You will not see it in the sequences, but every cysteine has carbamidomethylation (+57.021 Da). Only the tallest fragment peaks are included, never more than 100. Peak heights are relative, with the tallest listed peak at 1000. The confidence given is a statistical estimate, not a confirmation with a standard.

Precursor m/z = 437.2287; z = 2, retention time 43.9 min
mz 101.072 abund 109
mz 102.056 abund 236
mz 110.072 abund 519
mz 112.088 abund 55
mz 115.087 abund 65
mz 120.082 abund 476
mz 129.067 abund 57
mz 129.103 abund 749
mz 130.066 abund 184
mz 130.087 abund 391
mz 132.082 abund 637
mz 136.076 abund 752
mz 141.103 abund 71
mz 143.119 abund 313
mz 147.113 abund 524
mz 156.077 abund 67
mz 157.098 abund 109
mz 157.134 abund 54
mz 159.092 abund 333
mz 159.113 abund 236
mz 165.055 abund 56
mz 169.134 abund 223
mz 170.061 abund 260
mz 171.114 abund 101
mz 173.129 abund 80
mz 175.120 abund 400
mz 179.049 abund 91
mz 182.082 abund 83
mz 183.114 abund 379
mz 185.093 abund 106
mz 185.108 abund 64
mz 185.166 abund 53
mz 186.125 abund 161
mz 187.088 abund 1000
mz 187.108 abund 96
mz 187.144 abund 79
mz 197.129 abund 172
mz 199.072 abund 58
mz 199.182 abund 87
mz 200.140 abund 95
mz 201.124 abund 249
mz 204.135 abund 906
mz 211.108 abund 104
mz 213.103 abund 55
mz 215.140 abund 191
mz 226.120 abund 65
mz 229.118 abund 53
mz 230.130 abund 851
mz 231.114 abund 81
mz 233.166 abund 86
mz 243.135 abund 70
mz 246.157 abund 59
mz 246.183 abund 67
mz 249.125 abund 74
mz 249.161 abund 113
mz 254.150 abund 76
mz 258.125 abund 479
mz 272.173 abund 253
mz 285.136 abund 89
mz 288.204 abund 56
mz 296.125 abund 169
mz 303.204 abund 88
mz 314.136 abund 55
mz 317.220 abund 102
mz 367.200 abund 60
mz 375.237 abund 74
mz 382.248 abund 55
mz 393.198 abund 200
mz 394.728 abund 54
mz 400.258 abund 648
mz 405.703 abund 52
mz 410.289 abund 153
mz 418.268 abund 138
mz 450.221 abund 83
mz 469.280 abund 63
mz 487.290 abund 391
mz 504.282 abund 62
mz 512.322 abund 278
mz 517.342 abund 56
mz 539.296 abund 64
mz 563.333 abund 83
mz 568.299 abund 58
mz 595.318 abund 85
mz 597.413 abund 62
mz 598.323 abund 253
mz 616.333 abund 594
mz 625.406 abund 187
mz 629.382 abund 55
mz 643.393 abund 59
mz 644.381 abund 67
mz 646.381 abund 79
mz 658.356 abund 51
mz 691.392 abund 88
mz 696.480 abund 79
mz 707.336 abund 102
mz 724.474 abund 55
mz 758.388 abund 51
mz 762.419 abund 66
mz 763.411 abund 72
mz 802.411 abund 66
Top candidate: AWESPVGK
Confidence in the match: near certain
Modified residues: none; Monoisotopic mass: 872.4392 Da; Precursor error: +4.2 ppm; Bond coverage: 7 of 7; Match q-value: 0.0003; From protein: Mitochondrial import inner membrane translocase subunit TIM44 (TIM44, Q5A7M2); Order taken from the database: none
Identified fragments:
mz,ion
147.113,y1
204.135,y2
303.204,y3
400.258,y4
487.290,y5
616.333,y6
802.411,y7
258.125,b2
129.103,y1-H2O
130.087,y1-NH3
186.125,y2-H2O
187.108,y2-NH3
382.248,y4-H2O
469.280,y5-H2O
598.323,y6-H2O
393.198,y7-NH3^2
230.130,a2
254.150,int(PVG)
296.125,int(ESP-H2O)
314.136,int(ESP)
102.056,immonium E
159.092,immonium W

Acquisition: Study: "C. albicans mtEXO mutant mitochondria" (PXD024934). Organism: Candida albicans. Experimental condition: material: isolated mitochondria; extract: FASP trypsin digest. Proteolysis: trypsin. For these measurements the instrument was LTQ Orbitrap Elite and fragmentation was done by HCD.